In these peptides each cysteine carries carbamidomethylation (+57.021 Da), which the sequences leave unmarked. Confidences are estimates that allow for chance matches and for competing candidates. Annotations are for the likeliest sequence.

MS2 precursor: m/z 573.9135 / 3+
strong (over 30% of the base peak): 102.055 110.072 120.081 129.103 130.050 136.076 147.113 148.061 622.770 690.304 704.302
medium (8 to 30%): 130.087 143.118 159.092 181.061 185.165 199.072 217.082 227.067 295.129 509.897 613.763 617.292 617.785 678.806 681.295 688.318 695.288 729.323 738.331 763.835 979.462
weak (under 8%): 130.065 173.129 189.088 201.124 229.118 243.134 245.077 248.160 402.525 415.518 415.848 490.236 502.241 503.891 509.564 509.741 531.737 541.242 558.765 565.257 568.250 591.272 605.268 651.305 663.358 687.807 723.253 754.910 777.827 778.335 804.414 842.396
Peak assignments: [(102.055, "a1"), (110.072, "immonium H"), (120.081, "immonium F"), (130.050, "y1-H2O"), (136.076, "immonium Y"), (148.061, "y1"), (217.082, "a2"), (227.067, "b2-H2O"), (245.077, "b2"), (295.129, "y2"), (490.236, "y7^2"), (558.765, "y8^2"), (565.257, "b9-H2O^2"), (622.770, "b10-H2O^2"), (678.806, "y10-H2O^2"), (687.807, "y10^2"), (704.302, "b11-H2O^2"), (723.253, "b6-H2O"), (729.323, "y5"), (738.331, "y11^2"), (777.827, "b12-H2O^2"), (778.335, "b12-H2O^2+i"), (842.396, "y6"), (979.462, "y7")]
Potential peptides:
1) EDTEEHHLRDYFE (0.99)
Modified residues: none
Formula: C74H102N20O28
Theoretical neutral mass: 1718.7172 Da
Precursor mass error: +0.8 ppm
Bond coverage: 8 of 12
Order not fixed by the main ion series: E1-D2, R9-Y11

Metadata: Sample: Homo sapiens. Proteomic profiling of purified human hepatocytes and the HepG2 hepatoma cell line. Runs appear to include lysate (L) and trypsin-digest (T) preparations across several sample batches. Recorded for this sample: method: Q Exactive, LC-MS/MS. Fragmentation type: HCD.